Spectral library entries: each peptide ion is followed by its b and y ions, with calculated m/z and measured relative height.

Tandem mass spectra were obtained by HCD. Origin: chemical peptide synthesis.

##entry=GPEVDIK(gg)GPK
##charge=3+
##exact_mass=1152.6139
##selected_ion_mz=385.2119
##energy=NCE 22
147.11 / 91 y1
155.08 / 364 b2
244.17 / 200 y2
272.17 / 55 y4²⁺
284.12 / 291 b3
301.19 / 1000 y3
328.71 / 109 y5²⁺
383.19 / 127 b4
386.22 / 91 y6²⁺
427.22 / 18 b7²⁺
435.76 / 218 y7²⁺
498.22 / 418 b5
500.28 / 164 y8²⁺
543.32 / 418 y4
548.80 / 364 y9²⁺
611.30 / 164 b6
656.41 / 109 y5
771.44 / 218 y6

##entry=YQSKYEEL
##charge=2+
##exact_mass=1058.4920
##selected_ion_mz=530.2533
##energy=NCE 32
132.10 / 530 y1
261.14 / 120 y2
292.13 / 590 b2
400.18 / 30 b6²⁺
507.26 / 120 b4
553.25 / 120 y4
670.32 / 90 b5
681.35 / 130 y5
768.38 / 1000 y6
799.36 / 190 b6
896.44 / 180 y7
928.40 / 150 b7

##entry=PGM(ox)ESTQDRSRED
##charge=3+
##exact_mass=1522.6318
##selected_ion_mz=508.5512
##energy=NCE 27
155.08 / 106 b2
302.12 / 61 b3
331.66 / 91 y5²⁺
389.18 / 30 y6²⁺
431.16 / 30 b4
453.21 / 15 y7²⁺
503.73 / 61 y8²⁺
506.22 / 15 y4
547.25 / 212 y9²⁺
611.77 / 242 y10²⁺
662.32 / 15 y5
685.29 / 318 y11²⁺
713.80 / 1000 y12²⁺

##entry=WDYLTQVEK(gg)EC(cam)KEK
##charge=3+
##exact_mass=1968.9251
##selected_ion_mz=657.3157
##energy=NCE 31
147.11 / 130 y1
276.16 / 110 y2
302.11 / 410 b2
404.25 / 60 y3
465.18 / 110 b3
468.23 / 60 y6²⁺
532.76 / 60 y7²⁺
564.28 / 170 y4
578.26 / 10 b4
582.29 / 160 y8²⁺
639.31 / 30 b9²⁺
646.32 / 220 y9²⁺
679.31 / 40 b5
693.32 / 180 y5
696.84 / 1000 y10²⁺
753.39 / 690 y11²⁺
807.37 / 20 b6
834.92 / 810 y12²⁺
892.43 / 770 y13²⁺
912.42 / 80 b13²⁺
935.46 / 180 y6
1064.50 / 280 y7
1163.57 / 220 y8
1291.63 / 70 y9
1392.68 / 90 y10

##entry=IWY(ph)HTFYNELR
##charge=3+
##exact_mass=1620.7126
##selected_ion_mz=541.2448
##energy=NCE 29
175.12 / 140 y1
288.20 / 180 y2
417.25 / 90 y3
531.29 / 240 y4
540.27 / 200 y8²⁺
661.78 / 560 y9²⁺
694.35 / 350 y5
754.82 / 1000 y10²⁺
841.42 / 230 y6
942.47 / 200 y7
1079.53 / 100 y8

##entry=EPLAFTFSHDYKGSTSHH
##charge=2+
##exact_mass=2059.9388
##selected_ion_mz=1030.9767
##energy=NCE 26
156.08 / 500 y1
293.14 / 140 y2
380.17 / 80 y3
411.22 / 170 b4
558.29 / 100 b5
568.25 / 60 y5
625.27 / 320 y6
659.34 / 90 b6
752.33 / 80 y13²⁺
753.36 / 140 y7
825.87 / 160 y14²⁺
861.39 / 380 y15²⁺
916.43 / 330 y8
917.93 / 200 y16²⁺
953.44 / 1000 b17²⁺
966.46 / 450 y17²⁺
1030.50 / 700 b9
1145.53 / 170 b10
1168.51 / 190 y10
1255.55 / 270 y11
1402.61 / 170 y12
1436.68 / 80 b12
1503.66 / 130 y13
1650.73 / 80 y14

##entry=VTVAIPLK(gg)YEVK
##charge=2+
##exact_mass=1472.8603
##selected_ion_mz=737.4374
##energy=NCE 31
147.11 / 20 y1
201.12 / 90 b2
246.18 / 20 y2
300.19 / 80 b3
371.23 / 330 b4
484.31 / 40 b5
495.78 / 130 y7²⁺
538.29 / 40 y4
552.33 / 20 y8²⁺
637.38 / 10 y10²⁺
780.43 / 40 y5
893.51 / 20 y6
990.56 / 1000 y7
1103.65 / 110 y8
1174.68 / 120 y9
1273.75 / 40 y10

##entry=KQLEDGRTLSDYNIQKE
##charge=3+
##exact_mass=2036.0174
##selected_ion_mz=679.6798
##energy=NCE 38
148.06 / 385 y1
257.16 / 269 b2
276.16 / 1000 y2
370.24 / 115 b3
404.21 / 115 y3
517.30 / 38 y4
614.31 / 269 b5
622.32 / 462 b11²⁺
703.85 / 154 b12²⁺
760.87 / 385 b13²⁺
794.40 / 38 y6
817.41 / 38 b14²⁺
834.40 / 38 y14²⁺
890.94 / 38 y15²⁺
909.43 / 77 y7
1243.63 / 77 b11

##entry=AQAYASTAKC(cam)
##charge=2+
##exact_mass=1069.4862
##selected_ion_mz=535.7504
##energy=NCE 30
179.05 / 220 y1
200.10 / 910 b2
271.14 / 470 b3
307.14 / 220 y2
378.18 / 70 y3
434.20 / 50 b4
479.23 / 70 y4
566.26 / 280 y5
637.30 / 410 y6
800.36 / 420 y7
871.40 / 1000 y8